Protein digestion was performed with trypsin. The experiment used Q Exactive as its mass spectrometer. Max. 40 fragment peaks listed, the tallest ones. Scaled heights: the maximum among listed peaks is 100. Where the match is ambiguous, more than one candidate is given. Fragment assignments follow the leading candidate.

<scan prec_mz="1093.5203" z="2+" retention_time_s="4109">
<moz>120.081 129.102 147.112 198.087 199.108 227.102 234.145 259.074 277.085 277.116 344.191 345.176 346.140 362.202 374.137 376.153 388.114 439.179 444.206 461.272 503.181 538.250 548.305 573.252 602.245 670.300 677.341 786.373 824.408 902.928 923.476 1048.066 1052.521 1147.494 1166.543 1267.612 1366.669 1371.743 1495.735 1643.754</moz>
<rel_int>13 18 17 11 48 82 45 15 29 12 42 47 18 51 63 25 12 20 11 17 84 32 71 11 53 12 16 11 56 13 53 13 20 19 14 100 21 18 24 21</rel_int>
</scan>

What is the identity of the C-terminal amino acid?
Lysine, K.

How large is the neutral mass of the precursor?
The value is 2185.026 Da, the product of (m/z − 1.00728) and 2.

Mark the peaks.
147.112 (y(1)+ +K); 234.145 (y(2)+ +S); 362.202 (y(3)+ +Q); 461.272 (y(4)+ +V); 548.305 (y(5)+ +S); 677.341 (y(6)+ +E); 824.408 (y(7)+ +F); 923.476 (y(8)+ +V); 1052.521 (y(9)+ +E); 1267.612 (y(11)+ +TN); 1366.669 (y(12)+ +V); 1495.735 (y(13)+ +E); 129.102 (y(1)-H2O+); 344.191 (y(3)-H2O+); 345.176 (y(3)-NH3+); 199.108 (internal PE-CO); 227.102 (internal PE); 259.074 (internal EM[Oxidation]-H2O); 277.085 (internal EM[Oxidation]); 277.116 (internal FE); 374.137 (internal PEM[Oxidation]); 376.153 (internal M[Oxidation]EV); 444.206 (internal EVTN); 503.181 (internal PEM[Oxidation]E); 602.245 (internal PEM[Oxidation]EV); 120.081 (immonium F)

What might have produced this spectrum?
FGIPEM[Oxidation]EVTNEVFESVQSK
Conf.: very high